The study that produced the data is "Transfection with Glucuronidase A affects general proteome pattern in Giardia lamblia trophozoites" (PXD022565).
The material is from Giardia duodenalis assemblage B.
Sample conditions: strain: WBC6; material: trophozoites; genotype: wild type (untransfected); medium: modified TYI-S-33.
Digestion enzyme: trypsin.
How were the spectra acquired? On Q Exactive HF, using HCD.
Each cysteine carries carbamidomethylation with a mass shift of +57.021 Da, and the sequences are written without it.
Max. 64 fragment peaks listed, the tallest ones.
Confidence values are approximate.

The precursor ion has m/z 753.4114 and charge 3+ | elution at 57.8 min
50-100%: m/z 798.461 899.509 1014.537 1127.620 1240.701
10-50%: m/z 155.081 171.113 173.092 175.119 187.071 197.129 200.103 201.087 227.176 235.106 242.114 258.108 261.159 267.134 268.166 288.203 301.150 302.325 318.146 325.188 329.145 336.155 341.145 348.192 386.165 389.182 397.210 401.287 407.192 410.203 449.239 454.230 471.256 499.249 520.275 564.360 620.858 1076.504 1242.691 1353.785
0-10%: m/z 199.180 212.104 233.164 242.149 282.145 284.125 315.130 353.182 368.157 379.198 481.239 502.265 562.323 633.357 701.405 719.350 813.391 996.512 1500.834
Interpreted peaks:
1014.537,y8+
1127.620,y9+
1240.701,y10+
899.509,y7+
798.461,y6+
200.103,b3+
155.081,int(AT-H2O)
201.087,int(AE)
258.108,int(GAE)
1353.785,y11+
175.119,y1+
471.256,a6+
318.146,int(TSF-H2O)
336.155,int(TSF)
449.239,int(TSFI)
348.192,int(SFI)
329.145,b4+
301.150,a4+
401.287,y3+
288.203,y2+
173.092,int(AT)
235.106,int(SF)
499.249,b6+
386.165,b5+
620.858,y10++
407.192,int(ATSF)
261.159,int(FI)
171.113,int(GL)
187.071,int(EG)
227.176,int(IL)
199.180,int(IL-CO)
233.164,int(FI-CO)
481.239,b6-H2O+
242.149,int(GLA)
368.157,b5-H2O+
315.130,int(GAEG)
701.405,y5+
Peptide call: AGAEGLATSFILLDTPHYILR (firm, 99%)
Formula: C104H164N26O30
Theoretical neutral mass: 2257.2107 Da
Mass error: +0.8 ppm
Explained intensity: 76%
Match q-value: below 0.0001
Observed mass: 2257.212 Da
Order not fixed by the main ion series: A1-A3, A7-F10, H17-Y18